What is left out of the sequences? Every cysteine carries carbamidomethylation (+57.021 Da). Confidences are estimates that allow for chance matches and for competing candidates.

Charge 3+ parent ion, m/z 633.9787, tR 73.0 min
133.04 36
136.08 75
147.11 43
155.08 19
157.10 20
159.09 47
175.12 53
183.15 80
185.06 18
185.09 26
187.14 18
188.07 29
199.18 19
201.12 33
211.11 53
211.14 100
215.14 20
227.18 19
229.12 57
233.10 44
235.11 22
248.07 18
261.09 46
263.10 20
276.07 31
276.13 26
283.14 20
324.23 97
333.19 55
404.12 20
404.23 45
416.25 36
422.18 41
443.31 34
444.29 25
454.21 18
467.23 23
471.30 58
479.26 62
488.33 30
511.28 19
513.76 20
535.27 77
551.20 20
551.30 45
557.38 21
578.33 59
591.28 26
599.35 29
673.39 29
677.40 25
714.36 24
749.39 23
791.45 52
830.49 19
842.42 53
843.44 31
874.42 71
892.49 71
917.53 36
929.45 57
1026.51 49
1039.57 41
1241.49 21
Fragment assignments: 147.11 = y1+, 333.19 = y2+, 404.23 = y3+, 551.30 = y4+, 714.36 = y5+, 842.42 = y7+, 929.45 = y8+, 1026.51 = y9+, 513.76 = y9++, 211.14 = b2+, 324.23 = b3+, 471.30 = b4+, 599.35 = b5+, 874.42 = b7+, 183.15 = a2+, 443.31 = a4+, 404.12 = int QCD, 133.04 = Imm-C(cam), 136.08 = Imm-Y, 159.09 = Imm-W
Proposed peptides:
* PLLFQCDPSGAYFAWK	99%
Modifications: only the fixed ones
Formula: C91H126N20O23S
Monoisotopic mass: 1898.9025 Da
Precursor error: +6.2 ppm
Share of listed intensity explained: 42%
Backbone bonds with an ion: 12 of 15
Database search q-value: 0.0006
Observed mass: 1898.914 Da
Residues the ladder does not order: P1-L2, C6-D7, G10-A11

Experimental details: The digest was prepared with trypsin. MS2 fragmentation method: HCD.